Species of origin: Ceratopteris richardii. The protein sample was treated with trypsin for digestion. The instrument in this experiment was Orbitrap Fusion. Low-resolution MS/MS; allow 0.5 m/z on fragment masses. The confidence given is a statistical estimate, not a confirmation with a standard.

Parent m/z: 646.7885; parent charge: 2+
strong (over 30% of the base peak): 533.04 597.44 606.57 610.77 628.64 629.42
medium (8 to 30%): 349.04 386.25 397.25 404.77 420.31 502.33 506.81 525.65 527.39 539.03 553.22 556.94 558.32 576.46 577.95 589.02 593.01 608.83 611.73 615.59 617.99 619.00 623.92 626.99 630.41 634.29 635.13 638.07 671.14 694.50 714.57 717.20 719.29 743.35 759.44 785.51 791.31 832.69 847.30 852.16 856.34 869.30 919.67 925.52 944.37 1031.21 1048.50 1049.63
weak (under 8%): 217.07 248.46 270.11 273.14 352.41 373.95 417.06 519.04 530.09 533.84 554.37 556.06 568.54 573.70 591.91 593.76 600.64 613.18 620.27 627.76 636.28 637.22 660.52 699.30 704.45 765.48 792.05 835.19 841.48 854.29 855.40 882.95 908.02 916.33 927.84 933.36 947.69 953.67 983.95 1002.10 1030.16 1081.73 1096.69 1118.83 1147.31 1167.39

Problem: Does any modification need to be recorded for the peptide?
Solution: None.

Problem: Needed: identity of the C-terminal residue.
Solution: R, that is, arginine.

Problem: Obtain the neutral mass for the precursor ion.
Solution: Mass (neutral) 1291.562 Da, computed as (m/z − 1.00728) × 2.

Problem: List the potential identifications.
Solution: DEEQSQGVASSR - very high, 99%

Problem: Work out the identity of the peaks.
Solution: a2 217.07, y3 349.04, b3 373.95, y4 420.31, b4 or y5-NH3 502.33, y6-H2O 558.32, y6 576.46, b5 589.02, precursor-H2O²⁺ 638.07, b6-H2O 699.30, y7 704.45, b6 717.20, y8 791.31, b8-H2O 855.40, b8-NH3 856.34, y9 919.67, b9 944.37, b10 1031.21, y10 1048.50, y10 isotope 1049.63

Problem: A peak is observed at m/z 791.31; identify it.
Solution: m/z 791.31 is labelled y8, which refers to the last 8 residues (SQGVASSR), charge 1+.

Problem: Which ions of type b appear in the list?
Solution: b3, b5, b6, b9 and b10.

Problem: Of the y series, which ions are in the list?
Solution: y3, y4, y6, y7, y8, y9 and y10.

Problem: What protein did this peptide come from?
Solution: AAA+ ATPase domain-containing protein (KP509_22G054100, A0A8T2S842), residues 88 to 99.